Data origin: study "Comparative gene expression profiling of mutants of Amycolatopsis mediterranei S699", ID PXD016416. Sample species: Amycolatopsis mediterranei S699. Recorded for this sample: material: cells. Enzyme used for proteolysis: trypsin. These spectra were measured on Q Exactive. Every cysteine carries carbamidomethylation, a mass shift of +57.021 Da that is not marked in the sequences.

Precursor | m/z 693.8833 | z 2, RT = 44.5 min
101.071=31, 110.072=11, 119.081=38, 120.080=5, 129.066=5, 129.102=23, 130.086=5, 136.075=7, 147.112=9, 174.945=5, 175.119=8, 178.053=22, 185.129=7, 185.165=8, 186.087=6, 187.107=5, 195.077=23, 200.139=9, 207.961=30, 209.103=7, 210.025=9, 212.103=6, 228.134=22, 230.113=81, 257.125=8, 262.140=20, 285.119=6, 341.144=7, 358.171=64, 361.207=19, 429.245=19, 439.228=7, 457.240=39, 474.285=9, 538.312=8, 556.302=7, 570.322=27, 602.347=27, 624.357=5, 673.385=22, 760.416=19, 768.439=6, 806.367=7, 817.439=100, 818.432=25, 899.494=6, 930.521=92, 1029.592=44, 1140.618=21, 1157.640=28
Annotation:
147.112,y1
262.140,y2
361.207,y3
474.285,y4
602.347,y6
673.385,y7
760.416,y8
817.439,y9
930.521,y10
1029.592,y11
1157.640,y12
230.113,b2
358.171,b3
457.240,b4
570.322,b5
129.102,y1-H2O
130.086,y1-NH3
1140.618,y12-NH3
212.103,b2-H2O
341.144,b3-NH3
439.228,b4-H2O
429.245,a4
129.066,int(AG)
185.129,int(AL)
200.139,int(QV-CO)
228.134,int(QV)
257.125,int(QQ)
101.071,imm Q
Possible peptides:
  TQQVLGSAGALVDK (prob. 99%)
Mods: none
Precursor error: +0.4 ppm
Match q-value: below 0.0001
Protein: Alanine--tRNA ligase (alaS, A0A9R0NV71)
Location: 759-772
Measured neutral mass: 1385.752 Da
Order taken from the database: T1-Q2, G9-A10